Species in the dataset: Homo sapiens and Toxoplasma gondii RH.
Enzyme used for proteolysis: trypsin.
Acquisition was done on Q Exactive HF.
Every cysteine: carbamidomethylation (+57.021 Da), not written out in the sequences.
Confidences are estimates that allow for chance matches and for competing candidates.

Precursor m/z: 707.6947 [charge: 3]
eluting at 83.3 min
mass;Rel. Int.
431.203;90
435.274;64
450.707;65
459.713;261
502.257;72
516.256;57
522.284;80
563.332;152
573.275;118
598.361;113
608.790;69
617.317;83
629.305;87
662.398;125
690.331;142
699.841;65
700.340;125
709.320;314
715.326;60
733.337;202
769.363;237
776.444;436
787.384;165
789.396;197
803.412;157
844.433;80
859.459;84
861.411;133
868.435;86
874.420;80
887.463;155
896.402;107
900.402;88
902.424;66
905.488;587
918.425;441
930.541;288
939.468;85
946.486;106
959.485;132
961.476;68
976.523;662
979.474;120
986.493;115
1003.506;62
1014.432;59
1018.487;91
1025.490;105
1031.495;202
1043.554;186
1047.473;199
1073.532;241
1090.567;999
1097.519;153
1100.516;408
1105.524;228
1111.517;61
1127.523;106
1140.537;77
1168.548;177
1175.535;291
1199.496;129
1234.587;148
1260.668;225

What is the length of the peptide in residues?
Number of residues: 20.

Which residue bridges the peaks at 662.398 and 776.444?
A residue mass of 114.043, that of asparagine (N), matches the observed gap of 114.046.

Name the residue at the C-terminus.
Arginine, symbol R.

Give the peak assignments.
- 435.274: y3 +LFR
- 563.332: y4 +Q
- 662.398: y5 +V
- 776.444: y6 +N
- 905.488: y7 +E
- 976.523: y8 +A
- 1090.567: y9 +N
- 1260.668: y11 +GL
- 733.337: b8
- 861.411: b9 +Q
- 431.203: b9^2
- 918.425: b10 +G
- 459.713: b10^2
- 1031.495: b11 +L
- 516.256: b11^2
- 573.275: b12^2 +N
- 608.790: b13^2 +A
- 887.463: y7-H2O
- 959.485: y8-NH3
- 1073.532: y9-NH3
- 715.326: b8-H2O
- 900.402: b10-H2O
- 450.707: b10-H2O^2
- 1127.523: b12-H2O
- 1003.506: a11

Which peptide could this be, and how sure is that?
AHSAHTGAQGLNAENVQLFR, 99%

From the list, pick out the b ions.
b8, b9, b10, b11, b12 and b13.

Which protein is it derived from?
Thioredoxin domain-containing protein (BN1205_086390, B9Q1X5, Toxoplasma gondii), residues 41 to 60.

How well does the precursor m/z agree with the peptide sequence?
Theoretical m/z 707.6910; mass error +5.2 ppm.

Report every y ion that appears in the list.
y3, y4, y5, y6, y7, y8, y9 and y11.